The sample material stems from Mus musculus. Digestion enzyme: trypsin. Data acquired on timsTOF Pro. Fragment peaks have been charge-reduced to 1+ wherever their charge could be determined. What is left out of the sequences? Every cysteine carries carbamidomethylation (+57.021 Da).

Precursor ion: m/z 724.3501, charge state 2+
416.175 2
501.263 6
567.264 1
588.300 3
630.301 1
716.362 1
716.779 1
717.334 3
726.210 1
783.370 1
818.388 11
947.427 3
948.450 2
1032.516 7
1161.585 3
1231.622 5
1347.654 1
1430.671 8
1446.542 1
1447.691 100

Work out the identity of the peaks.
p at 1447.691, y8 at 818.388, y9 at 1032.516, y5 at 501.263, y11 at 1231.622, y6 at 588.300, b8 at 947.427, y7 at 717.334, b4 at 416.175, b5 at 630.301

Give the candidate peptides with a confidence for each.
TDAQK[hydroxyisobutyryl]TESPAEGK
Reliability: 90%
Could also be: none close

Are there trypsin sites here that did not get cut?
It has none.